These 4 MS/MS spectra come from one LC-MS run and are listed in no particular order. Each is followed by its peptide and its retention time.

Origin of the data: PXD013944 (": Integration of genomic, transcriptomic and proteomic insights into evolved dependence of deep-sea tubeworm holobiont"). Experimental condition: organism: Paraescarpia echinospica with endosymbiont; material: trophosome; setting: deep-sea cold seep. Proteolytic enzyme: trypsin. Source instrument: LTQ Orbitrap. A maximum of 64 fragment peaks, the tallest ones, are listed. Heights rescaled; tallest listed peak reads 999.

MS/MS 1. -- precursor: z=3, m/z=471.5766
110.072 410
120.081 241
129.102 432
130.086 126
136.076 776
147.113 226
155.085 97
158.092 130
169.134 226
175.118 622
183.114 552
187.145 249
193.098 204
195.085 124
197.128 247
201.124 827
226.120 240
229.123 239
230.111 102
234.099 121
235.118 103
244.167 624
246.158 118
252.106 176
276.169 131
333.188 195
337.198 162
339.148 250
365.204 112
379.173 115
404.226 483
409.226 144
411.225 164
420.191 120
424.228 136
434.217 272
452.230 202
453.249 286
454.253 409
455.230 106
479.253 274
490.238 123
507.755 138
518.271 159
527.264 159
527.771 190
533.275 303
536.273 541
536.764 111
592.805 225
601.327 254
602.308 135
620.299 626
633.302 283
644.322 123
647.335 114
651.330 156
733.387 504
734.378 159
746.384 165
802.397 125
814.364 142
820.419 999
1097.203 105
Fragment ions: 175.118 -> y1, 246.158 -> y2, 333.188 -> y3, 404.226 -> y4, 533.275 -> y5, 620.299 -> y6, 733.387 -> y7, 820.419 -> y8, 507.755 -> y10++, 536.273 -> y11++, 592.805 -> y12++, 158.092 -> y1-NH3, 802.397 -> y8-H2O, 527.264 -> y11-H2O++, 201.124 -> a2, 110.072 -> H immonium
Leading candidate: EVLGGHSLSEASAR (99%)
Elution time: 23.9 minutes

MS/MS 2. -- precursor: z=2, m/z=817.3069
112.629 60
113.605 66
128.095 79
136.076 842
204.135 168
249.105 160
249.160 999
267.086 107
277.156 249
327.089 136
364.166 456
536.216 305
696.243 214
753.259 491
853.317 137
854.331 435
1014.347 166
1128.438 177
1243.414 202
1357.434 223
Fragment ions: 204.135 -> y2, 364.166 -> y3, 536.216 -> y5, 696.243 -> y6, 753.259 -> y7, 1014.347 -> y9, 1243.414 -> y11, 277.156 -> b2, 249.160 -> a2, 136.076 -> Y immonium
Leading candidate: YINDNC[+57.0215]TGC[+57.0215]GDC[+57.0215]GK (99%)
Elution time: 18.6 minutes

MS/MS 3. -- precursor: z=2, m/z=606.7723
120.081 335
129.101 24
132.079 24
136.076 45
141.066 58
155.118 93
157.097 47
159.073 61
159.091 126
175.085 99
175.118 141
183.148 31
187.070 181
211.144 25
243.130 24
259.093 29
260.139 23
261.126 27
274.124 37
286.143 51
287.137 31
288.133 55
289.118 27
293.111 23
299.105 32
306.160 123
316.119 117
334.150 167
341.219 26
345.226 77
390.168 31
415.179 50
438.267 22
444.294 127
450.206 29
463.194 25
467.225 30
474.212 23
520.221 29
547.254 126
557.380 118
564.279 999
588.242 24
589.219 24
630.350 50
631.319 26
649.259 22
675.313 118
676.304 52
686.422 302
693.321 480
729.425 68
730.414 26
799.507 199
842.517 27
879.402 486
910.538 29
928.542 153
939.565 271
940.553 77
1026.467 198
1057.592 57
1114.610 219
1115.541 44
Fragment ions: 175.118 -> y1, 467.225 -> y3, 564.279 -> y4, 693.321 -> y5, 879.402 -> y6, 1026.467 -> y7, 187.070 -> b2, 520.221 -> b4, 649.259 -> b5, 287.137 -> y2-NH3, 450.206 -> y3-NH3, 547.254 -> y4-NH3, 274.124 -> y4-NH3++, 675.313 -> y5-H2O, 676.304 -> y5-NH3, 390.168 -> internal-EPY, 463.194 -> internal-EFW, 120.081 -> F immonium, 136.076 -> Y immonium, 159.091 -> W immonium
Leading candidate: GEFWEPYER (99%)
Elution time: 58.7 minutes

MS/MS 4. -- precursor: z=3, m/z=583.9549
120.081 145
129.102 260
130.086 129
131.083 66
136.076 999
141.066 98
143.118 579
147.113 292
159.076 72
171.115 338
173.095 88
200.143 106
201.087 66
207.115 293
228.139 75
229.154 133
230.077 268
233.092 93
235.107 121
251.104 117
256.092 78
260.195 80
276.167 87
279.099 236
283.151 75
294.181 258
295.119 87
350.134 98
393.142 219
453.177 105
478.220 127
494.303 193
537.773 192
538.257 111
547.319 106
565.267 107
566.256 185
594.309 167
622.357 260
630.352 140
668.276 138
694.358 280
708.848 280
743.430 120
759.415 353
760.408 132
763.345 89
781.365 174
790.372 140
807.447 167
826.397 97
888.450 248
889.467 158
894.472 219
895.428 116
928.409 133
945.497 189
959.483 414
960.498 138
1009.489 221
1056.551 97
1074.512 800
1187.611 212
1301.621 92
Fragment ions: 147.113 -> y1, 294.181 -> y2, 743.430 -> y6, 959.483 -> y8, 1074.512 -> y9, 537.773 -> y9++, 1187.611 -> y10, 594.309 -> y10++, 708.848 -> y12++, 790.372 -> y13++, 171.115 -> b2, 129.102 -> y1-H2O, 130.086 -> y1-NH3, 781.365 -> y13-H2O++, 143.118 -> a2, 207.115 -> internal-AY-CO, 230.077 -> internal-DN, 235.107 -> internal-AY, 251.104 -> internal-YD-CO, 279.099 -> internal-YD, 350.134 -> internal-AYD, 393.142 -> internal-YDN, 120.081 -> F immonium, 136.076 -> Y immonium
Leading candidate: VAYDNLDSEHQALFK (99%)
Elution time: 49.7 minutes